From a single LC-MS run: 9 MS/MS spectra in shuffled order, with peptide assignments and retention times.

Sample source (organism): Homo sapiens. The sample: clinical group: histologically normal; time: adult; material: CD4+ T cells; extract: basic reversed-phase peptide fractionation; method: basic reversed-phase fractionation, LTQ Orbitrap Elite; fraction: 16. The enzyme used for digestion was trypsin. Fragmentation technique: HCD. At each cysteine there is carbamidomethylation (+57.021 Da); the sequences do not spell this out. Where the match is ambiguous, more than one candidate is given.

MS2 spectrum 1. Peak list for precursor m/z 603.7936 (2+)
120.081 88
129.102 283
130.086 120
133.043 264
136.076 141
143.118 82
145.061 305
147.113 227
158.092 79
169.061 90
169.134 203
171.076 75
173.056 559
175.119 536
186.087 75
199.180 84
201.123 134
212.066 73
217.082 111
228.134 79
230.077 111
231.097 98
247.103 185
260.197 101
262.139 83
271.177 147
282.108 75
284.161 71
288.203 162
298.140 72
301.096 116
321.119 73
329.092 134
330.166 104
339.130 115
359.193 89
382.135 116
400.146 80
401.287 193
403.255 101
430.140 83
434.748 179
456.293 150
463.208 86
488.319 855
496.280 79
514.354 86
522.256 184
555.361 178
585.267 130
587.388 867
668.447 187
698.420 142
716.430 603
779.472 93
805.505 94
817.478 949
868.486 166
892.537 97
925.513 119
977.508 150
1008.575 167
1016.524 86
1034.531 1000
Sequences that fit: {"[+43.0058]-EGCTEVSLLR": "99%"}
Annotation: 1034.53 = y9, 817.48 = y7, 587.39 = y5, 488.32 = y4, 716.43 = y6, 173.06 = b1, 175.12 = y1, 145.06 = a1, 133.04 = imm. C(cam), 401.29 = y3, 288.20 = y2, 977.51 = y8, 271.18 = y2-17, 698.42 = y6-18, 201.12 = int SL, 230.08 = b2, 330.17 = int TEV, 231.10 = int TE, 1016.52 = y9-18, 158.09 = y1-17, 212.07 = b2-18
Eluted at 52.3 min

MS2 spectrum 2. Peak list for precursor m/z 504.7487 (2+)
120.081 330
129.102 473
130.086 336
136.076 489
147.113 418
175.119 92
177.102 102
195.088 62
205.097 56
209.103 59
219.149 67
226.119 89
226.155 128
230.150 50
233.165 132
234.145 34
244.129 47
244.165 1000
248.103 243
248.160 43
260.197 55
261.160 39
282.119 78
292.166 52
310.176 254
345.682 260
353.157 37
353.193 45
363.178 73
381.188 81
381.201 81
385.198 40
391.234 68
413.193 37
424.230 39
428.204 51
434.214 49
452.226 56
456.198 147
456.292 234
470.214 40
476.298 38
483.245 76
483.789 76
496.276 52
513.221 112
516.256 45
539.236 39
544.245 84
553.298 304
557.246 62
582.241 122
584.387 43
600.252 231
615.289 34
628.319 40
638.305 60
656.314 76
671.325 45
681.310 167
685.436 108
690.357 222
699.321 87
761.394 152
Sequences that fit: {"[+43.0058]-GFAHGSVYK": "99%"}
Annotation: 136.08 = imm. Y, 129.10 = y1-18, 147.11 = y1, 130.09 = y1-17, 120.08 = imm. F, 553.30 = y5, 345.68 = y6^2, 310.18 = y2, 248.10 = b2, 600.25 = b6, 690.36 = y6, 681.31 = b7-18, 761.39 = y7, 456.20 = b4, 582.24 = b6-18, 513.22 = b5, 226.12 = int GSV-18, 699.32 = b7, 381.19 = int HGSV, 381.20 = y7^2, 282.12 = int HGS, 391.23 = y3-18, 195.09 = int HG, 209.10 = int AH, 496.28 = y4, 292.17 = y2-18, 428.20 = a4, 244.13 = int GSV, 671.33 = a7, 353.16 = int AHGS, 413.19 = int FAHG
Eluted at 29.5 min

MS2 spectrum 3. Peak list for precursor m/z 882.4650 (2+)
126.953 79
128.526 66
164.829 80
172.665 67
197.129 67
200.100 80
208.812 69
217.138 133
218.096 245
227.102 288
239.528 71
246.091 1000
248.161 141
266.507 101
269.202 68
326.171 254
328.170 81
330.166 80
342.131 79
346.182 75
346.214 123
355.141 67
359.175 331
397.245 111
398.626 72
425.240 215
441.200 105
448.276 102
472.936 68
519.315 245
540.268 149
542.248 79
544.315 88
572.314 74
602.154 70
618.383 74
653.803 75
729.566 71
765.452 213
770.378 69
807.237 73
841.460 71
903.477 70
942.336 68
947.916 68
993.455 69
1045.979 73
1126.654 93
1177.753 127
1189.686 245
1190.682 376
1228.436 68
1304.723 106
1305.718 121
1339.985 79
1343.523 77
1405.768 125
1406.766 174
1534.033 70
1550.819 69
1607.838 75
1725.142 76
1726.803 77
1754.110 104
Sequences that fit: {"[+43.0058]-AMITDPEVVFVASLTK": "99%"}
Annotation: 246.09 = b2, 359.18 = b3, 326.17 = int PEV, 519.32 = y5, 218.10 = a2, 1189.69 = y11, 425.24 = int PEVV, 765.45 = y7, 1406.77 = y13 isotope, 248.16 = y2, 1405.77 = y13, 346.21 = int VVF, 1305.72 = y12 isotope, 1304.72 = y12, 441.20 = int DPEV, 448.28 = y4, 328.17 = int MIT-18, 330.17 = int ITD, 342.13 = int DPE, 346.18 = int MIT, 618.38 = y6
Eluted at 80.8 min

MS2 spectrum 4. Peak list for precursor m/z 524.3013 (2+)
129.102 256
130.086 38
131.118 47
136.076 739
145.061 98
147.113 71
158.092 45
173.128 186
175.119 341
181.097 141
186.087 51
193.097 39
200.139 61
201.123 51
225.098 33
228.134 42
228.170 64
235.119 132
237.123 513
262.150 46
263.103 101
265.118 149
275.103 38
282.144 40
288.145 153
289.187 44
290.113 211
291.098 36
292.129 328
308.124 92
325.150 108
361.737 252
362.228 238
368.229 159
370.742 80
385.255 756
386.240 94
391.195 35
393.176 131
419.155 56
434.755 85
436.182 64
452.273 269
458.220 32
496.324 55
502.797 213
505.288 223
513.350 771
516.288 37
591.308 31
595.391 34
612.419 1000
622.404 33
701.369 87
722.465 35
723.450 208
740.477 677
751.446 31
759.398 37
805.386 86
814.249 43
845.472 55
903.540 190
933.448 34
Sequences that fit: {"[+43.0058]-TYQVKPIR": "99%"}
Annotation: 612.42 = y5, 513.35 = y4, 385.26 = y3, 136.08 = imm. Y, 740.48 = y6, 175.12 = y1, 292.13 = int YQ, 452.27 = y7^2, 362.23 = y6-17^2, 290.11 = b2-18, 723.45 = y6-17, 903.54 = y7, 368.23 = y3-17, 145.06 = b1, 308.12 = b2, 370.74 = y6^2, 436.18 = b3, 228.17 = int VK, 200.14 = int QV-28, 419.16 = b3-17, 496.32 = y4-17, 158.09 = y1-17, 228.13 = int QV, 391.20 = int YQV, 595.39 = y5-17
Eluted at 28.5 min

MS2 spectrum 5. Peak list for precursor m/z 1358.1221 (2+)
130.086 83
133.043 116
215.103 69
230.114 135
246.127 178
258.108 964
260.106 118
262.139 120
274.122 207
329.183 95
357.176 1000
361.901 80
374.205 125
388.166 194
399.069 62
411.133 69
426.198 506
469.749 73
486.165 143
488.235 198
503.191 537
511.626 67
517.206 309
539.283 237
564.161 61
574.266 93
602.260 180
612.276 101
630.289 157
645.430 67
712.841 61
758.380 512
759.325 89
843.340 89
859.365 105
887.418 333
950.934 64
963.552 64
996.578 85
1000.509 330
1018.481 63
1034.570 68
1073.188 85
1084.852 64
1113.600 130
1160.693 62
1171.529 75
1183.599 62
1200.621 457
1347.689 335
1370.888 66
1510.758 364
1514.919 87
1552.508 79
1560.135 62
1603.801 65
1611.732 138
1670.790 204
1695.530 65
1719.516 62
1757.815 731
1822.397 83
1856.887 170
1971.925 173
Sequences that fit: {"[+43.0058]-DVVCLNDVSCYFSLLEGGRPEDK": "99%"}
Annotation: 357.18 = b3, 258.11 = b2, 1757.82 = y15, 503.19 = int CLND, 758.38 = y7, 1200.62 = y11, 1510.76 = y13, 1347.69 = y12, 887.42 = y8, 1000.51 = y9, 517.21 = b4, 274.12 = int CL, 1670.79 = y14, 488.24 = y4, 388.17 = int CLN, 246.13 = int CL-28, 1971.93 = y17, 1856.89 = y16, 630.29 = b5, 230.11 = a2, 1113.60 = y10, 262.14 = y2, 260.11 = int VC, 133.04 = imm. C(cam), 859.37 = b7, 612.28 = b5-18, 329.18 = a3, 130.09 = y1-17, 1171.53 = y20-17^2, 215.10 = int DV, 411.13 = int SCY, 1183.60 = y11-17
Eluted at 77.5 min

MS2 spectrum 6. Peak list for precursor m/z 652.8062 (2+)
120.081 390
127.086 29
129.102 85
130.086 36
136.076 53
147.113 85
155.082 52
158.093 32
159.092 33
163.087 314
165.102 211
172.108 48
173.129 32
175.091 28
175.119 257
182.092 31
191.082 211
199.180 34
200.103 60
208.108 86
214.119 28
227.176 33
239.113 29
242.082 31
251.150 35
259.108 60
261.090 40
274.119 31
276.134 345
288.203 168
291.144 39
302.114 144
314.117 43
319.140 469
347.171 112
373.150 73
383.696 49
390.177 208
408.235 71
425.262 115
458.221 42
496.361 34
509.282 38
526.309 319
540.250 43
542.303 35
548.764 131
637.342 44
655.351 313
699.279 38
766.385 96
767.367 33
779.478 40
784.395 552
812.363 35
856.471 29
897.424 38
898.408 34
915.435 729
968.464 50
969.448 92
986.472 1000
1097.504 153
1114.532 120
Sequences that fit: {"[+43.0058]-FQAMEETHLR": "99%"}
Annotation: 986.47 = y8, 915.44 = y7, 784.40 = y6, 319.14 = b2, 120.08 = imm. F, 526.31 = y4, 163.09 = a1, 655.35 = y5, 175.12 = y1, 191.08 = b1, 390.18 = b3, 288.20 = y2, 1097.50 = y9-17, 302.11 = b2-17, 548.76 = y9-18^2, 1114.53 = y9, 425.26 = y3, 766.39 = y6-18, 969.45 = y8-17, 373.15 = b3-17, 408.24 = y3-17, 200.10 = int QA, 968.46 = y8-18, 383.70 = y6-18^2, 172.11 = int QA-28, 637.34 = y5-18, 458.22 = y7^2, 261.09 = int ME, 291.14 = a2, 897.42 = y7-18, 509.28 = y4-17, 251.15 = int HL, 898.41 = y7-17, 767.37 = y6-17, 158.09 = y1-17, 239.11 = int TH
Eluted at 52.2 min

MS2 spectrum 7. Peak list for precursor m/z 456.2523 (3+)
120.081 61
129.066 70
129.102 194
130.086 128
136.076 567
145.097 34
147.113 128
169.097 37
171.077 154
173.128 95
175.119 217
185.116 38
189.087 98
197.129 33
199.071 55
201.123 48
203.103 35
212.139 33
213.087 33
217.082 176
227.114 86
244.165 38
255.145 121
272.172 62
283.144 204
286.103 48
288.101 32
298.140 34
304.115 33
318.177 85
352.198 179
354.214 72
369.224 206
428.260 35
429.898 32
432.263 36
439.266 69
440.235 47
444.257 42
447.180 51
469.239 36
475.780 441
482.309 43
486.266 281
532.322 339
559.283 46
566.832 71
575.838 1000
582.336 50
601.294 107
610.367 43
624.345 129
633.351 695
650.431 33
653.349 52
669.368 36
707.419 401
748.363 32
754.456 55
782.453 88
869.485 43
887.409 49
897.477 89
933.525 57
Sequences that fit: {"TN[+0.9840]SLSRPGALPPR": "99%"}
Annotation: 575.84 = y11^2, 633.35 = y12^2, 475.78 = y9^2, 707.42 = y7, 532.32 = y10^2, 175.12 = y1, 369.22 = y3, 352.20 = y3-17, 217.08 = b2, 624.35 = y12-18^2, 255.15 = y2-17, 189.09 = a2, 173.13 = int SL-28, 354.21 = y7^2, 566.83 = y11-18^2, 129.07 = int GA, 272.17 = y2, 933.53 = y9-17, 199.07 = b2-18, 201.12 = int SL, 286.10 = b3-18, 610.37 = y6, 482.31 = y4, 444.26 = int SLSR, 185.12 = y3^2, 432.26 = y8^2, 304.12 = b3
Eluted at 24.4 min

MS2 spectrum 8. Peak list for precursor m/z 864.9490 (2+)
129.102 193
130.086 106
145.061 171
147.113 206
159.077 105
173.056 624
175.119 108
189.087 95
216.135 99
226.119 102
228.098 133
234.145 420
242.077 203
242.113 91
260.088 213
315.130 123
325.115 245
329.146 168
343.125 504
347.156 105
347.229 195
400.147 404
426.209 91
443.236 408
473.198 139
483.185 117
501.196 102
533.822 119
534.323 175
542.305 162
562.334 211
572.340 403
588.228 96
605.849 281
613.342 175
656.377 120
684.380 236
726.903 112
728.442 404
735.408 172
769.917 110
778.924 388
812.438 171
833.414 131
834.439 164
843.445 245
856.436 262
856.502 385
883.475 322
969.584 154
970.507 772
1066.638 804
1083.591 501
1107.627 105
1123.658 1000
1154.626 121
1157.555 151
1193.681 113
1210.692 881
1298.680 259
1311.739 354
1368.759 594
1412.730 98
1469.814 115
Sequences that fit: {"[+43.0058]-ESTGTSGPLQRPQLSK": "99%"}
Annotation: 1123.66 = y10, 1210.69 = y11, 1066.64 = y9, 173.06 = b1, 1368.76 = y13, 343.13 = b3-18, 234.15 = y2, 728.44 = y6, 400.15 = b4-18, 572.34 = y5, 778.92 = y15^2, 856.50 = y7, 1311.74 = y12, 605.85 = y11^2, 856.44 = parent-17^2, 260.09 = b2, 562.33 = y10^2, 147.11 = y1, 242.08 = b2-18, 347.23 = y3, 129.10 = y1-18, 735.41 = y14^2, 145.06 = a1, 969.58 = y8, 1157.56 = b11, 656.38 = y12^2, 533.82 = y9^2, 1469.81 = y14, 769.92 = y15-18^2, 130.09 = y1-17, 159.08 = int TG, 347.16 = int STGT, 226.12 = int PQ, 501.20 = b5-18, 216.14 = y2-18, 588.23 = b6-18, 189.09 = int ST, 242.11 = int SGP
Eluted at 32.8 min

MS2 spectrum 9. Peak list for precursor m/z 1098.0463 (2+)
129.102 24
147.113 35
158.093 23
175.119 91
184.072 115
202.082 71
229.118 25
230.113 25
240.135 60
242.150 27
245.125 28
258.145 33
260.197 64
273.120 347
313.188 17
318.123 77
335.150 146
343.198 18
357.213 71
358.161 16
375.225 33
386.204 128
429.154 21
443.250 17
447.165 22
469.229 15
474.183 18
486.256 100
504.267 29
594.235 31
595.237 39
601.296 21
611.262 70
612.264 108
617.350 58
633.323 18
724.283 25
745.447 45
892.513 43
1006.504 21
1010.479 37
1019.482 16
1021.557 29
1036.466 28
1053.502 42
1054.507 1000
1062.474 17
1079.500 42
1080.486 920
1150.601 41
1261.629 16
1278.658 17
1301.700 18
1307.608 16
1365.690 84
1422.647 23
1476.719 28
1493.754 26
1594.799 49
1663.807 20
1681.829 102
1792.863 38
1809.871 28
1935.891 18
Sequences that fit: {"[+43.0058]-SAALQSTQSQEEFKLEDLK": "99%"}
Annotation: 273.12 = b3, 386.20 = b4, 184.07 = b2-18, 1681.83 = y14, 486.26 = y4-18, 1365.69 = y11, 357.21 = y3-18, 202.08 = b2, 260.20 = y2, 617.35 = y5, 1594.80 = y13, 745.45 = y6, 892.51 = y7, 1150.60 = y9, 1792.86 = y15-17, 147.11 = y1, 375.23 = y3, 504.27 = y4, 1021.56 = y8, 245.13 = a3, 1476.72 = y12-17, 1493.75 = y12, 129.10 = y1-18, 601.30 = b6, 1663.81 = y14-18, 1935.89 = b17, 474.18 = int SQEE, 1278.66 = y10, 313.19 = int ALQ, 1261.63 = y10-17, 358.16 = int LED
Eluted at 54.9 min